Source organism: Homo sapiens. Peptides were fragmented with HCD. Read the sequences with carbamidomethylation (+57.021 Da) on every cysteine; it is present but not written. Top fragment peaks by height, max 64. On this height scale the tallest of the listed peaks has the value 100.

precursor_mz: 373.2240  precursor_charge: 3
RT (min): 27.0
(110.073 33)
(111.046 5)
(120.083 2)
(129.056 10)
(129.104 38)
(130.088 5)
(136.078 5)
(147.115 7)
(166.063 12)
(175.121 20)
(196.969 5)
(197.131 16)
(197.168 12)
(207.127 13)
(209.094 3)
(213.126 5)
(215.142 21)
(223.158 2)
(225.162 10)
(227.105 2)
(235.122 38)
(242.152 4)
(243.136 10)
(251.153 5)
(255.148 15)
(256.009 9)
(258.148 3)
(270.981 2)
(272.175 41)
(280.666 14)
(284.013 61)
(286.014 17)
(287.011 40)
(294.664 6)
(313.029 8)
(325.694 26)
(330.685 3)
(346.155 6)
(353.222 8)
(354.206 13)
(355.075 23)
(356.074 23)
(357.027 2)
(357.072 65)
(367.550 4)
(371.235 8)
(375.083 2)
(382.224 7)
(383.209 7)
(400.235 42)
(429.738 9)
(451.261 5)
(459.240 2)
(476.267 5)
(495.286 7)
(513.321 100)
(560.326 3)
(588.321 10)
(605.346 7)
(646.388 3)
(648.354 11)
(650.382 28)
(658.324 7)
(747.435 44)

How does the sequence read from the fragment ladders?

Neutral precursor mass: 1116.650 Da, from m/z 373.2240 at charge 3+.

y ladder, read from the C-terminal end, beginning with water plus a proton (19.018):
y1 175.121: +156.103 = R
y2 272.175: +97.054 = P
y3 400.235: +128.060 = Q
y4 513.321: +113.086 = L/I
y5 650.382: +137.061 = H
y6 747.435: +97.053 = P
Delta (MH+ - last y): 370.22 = residues not identified by this step

b-ion ladder, read starting at the N-terminus, from a single proton (1.007):
b? 371.235: +370.228 = residues not identified by this step
b? 605.346: +234.111 = maybe A + Y, or F + S, or H + P; order not shown

Sequence with mass gaps: <gap 370.228>PHLQPR. L is written for L/I.

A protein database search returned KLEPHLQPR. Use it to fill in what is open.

370.228 = KLE (calculated 370.222)
The peptide's calculated mass is 1116.640 Da.

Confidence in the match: confident
Fragment ions: y1 175.121, y2 272.175, y3 400.235, y4 513.321, y5 650.382, y5²⁺ 325.694, y6 747.435, y8²⁺ 495.286, b3 371.235, b5 605.346, y2-NH3 255.148, y3-H2O 382.224, y3-NH3 383.209, y7-H2O²⁺ 429.738, b2-NH3 225.162, b3-H2O 353.222, b3-NH3 354.206, b4-NH3 451.261, b5-NH3 588.321, b5-NH3²⁺ 294.664, prec-NH3³⁺ 367.550, internal-PH-CO 207.127, internal-EP-H2O 209.094, internal-LE-CO 215.142, internal-HL-CO 223.158, internal-EP 227.105, internal-PH 235.122, internal-LQ 242.152, internal-LE 243.136, internal-HL 251.153, internal-PHLQ 476.267, H immonium 110.073